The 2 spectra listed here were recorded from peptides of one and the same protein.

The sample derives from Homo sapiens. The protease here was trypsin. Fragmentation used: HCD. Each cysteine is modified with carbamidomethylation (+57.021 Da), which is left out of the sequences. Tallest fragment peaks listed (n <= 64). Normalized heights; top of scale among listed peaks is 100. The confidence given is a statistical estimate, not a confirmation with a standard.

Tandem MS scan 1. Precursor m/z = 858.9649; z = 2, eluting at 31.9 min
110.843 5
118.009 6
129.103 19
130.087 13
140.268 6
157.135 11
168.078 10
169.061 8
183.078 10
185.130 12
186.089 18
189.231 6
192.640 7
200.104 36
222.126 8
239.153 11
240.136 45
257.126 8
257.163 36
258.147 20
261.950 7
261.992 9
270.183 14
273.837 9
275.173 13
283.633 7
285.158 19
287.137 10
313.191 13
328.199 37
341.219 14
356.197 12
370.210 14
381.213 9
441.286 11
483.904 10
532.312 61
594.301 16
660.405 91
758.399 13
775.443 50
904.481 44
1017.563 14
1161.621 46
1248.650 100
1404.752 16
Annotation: 275.173 y(2); 532.312 y(5); 660.405 y(6); 775.443 y(7); 904.481 y(8); 1017.563 y(9); 1161.621 y(11); 1248.650 y(12); 1404.752 y(14); 185.130 b(2); 313.191 b(3); 370.210 b(4); 129.103 y(1)-H2O; 130.087 y(1)-NH3; 257.163 y(2)-H2O; 258.147 y(2)-NH3; 157.135 a(2); 186.089 internal QG; 200.104 internal AQ; 257.126 internal AQG; 285.158 internal QGV; 356.197 internal AQGV
Plausible peptides: {"IAQGVSGSIQ[+0.9840]DKGSIQK": "99%"}

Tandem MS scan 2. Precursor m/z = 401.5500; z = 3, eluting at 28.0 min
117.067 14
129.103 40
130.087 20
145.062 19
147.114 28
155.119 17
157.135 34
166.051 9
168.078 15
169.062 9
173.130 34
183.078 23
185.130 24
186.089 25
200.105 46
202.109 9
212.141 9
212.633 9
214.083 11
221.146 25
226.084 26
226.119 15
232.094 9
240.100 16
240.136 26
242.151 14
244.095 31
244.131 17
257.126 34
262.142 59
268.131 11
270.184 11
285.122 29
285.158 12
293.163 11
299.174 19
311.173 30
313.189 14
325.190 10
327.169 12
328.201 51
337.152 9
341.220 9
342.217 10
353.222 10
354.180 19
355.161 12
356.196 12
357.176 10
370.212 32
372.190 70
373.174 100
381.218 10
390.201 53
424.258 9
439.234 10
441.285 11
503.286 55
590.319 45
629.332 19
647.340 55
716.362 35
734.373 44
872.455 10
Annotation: 147.114 y(1); 262.142 y(2); 390.201 y(3); 503.286 y(4); 590.319 y(5); 647.340 y(6); 734.373 y(7); 185.130 b(2); 313.189 b(3); 370.212 b(4); 129.103 y(1)-H2O; 130.087 y(1)-NH3; 244.131 y(2)-H2O; 372.190 y(3)-H2O; 373.174 y(3)-NH3; 629.332 y(6)-H2O; 716.362 y(7)-H2O; 872.455 y(9)-H2O; 157.135 a(2); 342.217 a(4); 117.067 internal SG-CO; 145.062 internal SG; 186.089 internal QG; 200.105 internal AQ; 214.083 internal SGS-H2O; 232.094 internal SGS; 242.151 internal IQ; 244.095 internal QD; 257.126 internal AQG; 285.158 internal QGV; 356.196 internal AQGV
Plausible peptides: {"IAQGVSGSIQDK": "90%"}

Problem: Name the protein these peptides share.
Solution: Inosine-5'-monophosphate dehydrogenase 1 (IMPDH1, P20839).

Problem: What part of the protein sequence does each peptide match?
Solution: IAQGVSGSIQDK (439-450), IAQGVSGSIQDKGSIQK (439-455).

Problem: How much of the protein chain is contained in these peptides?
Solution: Coverage by residue: 17 of 514 (3%).